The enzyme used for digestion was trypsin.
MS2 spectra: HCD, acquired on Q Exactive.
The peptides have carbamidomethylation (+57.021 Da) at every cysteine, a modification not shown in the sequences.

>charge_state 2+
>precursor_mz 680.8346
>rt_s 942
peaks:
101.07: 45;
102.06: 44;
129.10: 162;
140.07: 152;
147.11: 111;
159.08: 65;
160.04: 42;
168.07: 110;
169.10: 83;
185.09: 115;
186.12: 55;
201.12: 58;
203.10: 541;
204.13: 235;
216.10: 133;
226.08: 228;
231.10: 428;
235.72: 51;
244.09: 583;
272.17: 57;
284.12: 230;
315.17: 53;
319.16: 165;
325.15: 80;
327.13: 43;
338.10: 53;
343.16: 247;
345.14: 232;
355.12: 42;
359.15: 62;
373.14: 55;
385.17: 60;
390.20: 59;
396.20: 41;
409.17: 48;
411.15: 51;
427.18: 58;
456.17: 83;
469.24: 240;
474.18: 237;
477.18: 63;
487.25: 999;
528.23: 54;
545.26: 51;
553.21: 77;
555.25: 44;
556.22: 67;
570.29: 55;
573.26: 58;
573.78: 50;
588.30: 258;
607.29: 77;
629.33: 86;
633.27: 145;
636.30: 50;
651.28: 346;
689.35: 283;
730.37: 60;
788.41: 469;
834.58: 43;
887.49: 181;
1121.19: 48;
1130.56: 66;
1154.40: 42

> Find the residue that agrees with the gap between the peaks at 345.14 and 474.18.
The distance between the peaks is 129.04, which fits the residue mass of glutamate (E), 129.04.

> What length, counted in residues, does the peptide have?
13 residues long.

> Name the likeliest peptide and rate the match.
TENEVVTTPADGK, 99%

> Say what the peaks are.
102.06 → immonium E
129.10 → y1-H2O
147.11 → y1
169.10 → internal-PA
186.12 → y2-H2O
201.12 → internal-VT
203.10 → a2
204.13 → y2
216.10 → internal-EN-CO
226.08 → internal-EN-H2O
231.10 → b2
244.09 → internal-EN
284.12 → internal-PAD
319.16 → y3
325.15 → internal-NEV-H2O
327.13 → b3-H2O
343.16 → internal-NEV
345.14 → b3
373.14 → internal-ENE
385.17 → internal-TPAD
390.20 → y4
456.17 → b4-H2O
469.24 → y5-H2O
474.18 → b4
487.25 → y5
545.26 → a5
555.25 → b5-H2O
556.22 → b5-NH3
570.29 → y6-H2O
573.26 → b5
588.30 → y6
689.35 → y7
788.41 → y8
887.49 → y9
1130.56 → y11

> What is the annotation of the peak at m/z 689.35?
The identity of the m/z 689.35 peak is y7: the last 7 residues (TTPADGK), charge 1+.

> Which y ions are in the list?
y1, y2, y3, y4, y5, y6, y7, y8, y9 and y11.